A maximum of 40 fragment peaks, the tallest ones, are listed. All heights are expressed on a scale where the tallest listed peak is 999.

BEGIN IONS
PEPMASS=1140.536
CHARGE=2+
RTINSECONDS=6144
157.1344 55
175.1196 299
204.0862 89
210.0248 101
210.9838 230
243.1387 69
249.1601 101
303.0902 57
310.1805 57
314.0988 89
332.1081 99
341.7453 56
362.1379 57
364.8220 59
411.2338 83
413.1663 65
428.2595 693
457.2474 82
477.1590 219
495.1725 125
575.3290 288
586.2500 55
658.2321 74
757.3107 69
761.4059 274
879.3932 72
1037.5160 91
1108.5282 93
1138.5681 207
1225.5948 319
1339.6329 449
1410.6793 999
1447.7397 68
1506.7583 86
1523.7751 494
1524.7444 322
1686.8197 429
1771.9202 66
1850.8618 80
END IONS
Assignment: VDDTYYIANSTFEWFPGVR
Est. probability: 99%
Mods: none | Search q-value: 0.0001
Peak annotations: 1410.68 y12; 428.26 y4; 1523.78 y13; 1339.63 y11; 1686.82 y14; 1225.59 y10; 175.12 y1; 575.33 y5; 761.41 y6; 1138.57 y9; 495.17 internal DDTY; 332.11 internal DDT; 1037.52 y8; 314.10 internal DDT-H2O; 411.23 y4-NH3; 757.31 b6; 413.17 b4-H2O

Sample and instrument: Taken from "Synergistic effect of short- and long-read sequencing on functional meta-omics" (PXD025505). Conditions of this sample: organism: human gut metagenome; material: feces; clinical group: healthy; extract: protein fraction from sequential DNA/RNA/protein extraction, in-gel tryptic digest. The proteins had been digested by trypsin. Recorded on Q Exactive HF.